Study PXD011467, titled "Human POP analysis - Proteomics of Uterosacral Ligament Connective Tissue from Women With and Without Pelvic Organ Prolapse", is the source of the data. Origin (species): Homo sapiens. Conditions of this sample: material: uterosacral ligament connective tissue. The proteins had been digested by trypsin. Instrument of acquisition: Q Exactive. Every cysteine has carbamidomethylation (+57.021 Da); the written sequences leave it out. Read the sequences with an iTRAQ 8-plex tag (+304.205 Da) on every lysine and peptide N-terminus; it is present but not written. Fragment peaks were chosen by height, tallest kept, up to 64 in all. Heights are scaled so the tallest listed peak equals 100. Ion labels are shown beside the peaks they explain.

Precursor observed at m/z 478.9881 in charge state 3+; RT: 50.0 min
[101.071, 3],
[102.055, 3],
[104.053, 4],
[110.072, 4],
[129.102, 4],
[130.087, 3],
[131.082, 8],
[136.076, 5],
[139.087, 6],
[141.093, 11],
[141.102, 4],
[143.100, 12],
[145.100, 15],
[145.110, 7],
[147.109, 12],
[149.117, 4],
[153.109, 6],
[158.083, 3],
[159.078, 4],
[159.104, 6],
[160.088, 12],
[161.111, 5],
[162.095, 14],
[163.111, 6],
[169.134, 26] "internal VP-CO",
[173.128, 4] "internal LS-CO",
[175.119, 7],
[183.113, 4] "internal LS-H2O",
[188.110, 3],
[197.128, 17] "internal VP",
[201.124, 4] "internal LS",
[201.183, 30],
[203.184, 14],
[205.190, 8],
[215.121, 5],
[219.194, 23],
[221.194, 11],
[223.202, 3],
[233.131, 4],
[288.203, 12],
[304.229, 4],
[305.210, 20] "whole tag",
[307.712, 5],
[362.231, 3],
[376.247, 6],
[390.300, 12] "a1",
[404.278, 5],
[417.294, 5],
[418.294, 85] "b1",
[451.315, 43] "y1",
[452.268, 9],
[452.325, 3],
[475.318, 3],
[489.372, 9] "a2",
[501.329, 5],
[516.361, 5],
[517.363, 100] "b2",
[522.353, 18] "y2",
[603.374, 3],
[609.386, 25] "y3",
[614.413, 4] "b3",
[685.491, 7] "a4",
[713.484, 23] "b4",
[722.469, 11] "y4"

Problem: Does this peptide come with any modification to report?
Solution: No modifications to list.

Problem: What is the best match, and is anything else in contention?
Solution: LVPVLSAK
Estimated probability: 0.99

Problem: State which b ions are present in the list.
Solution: b1, b2, b3 and b4.

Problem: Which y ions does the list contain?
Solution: y1, y2, y3 and y4.

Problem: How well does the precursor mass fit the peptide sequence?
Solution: Error in ppm: -0.4 (calculated m/z 478.9883).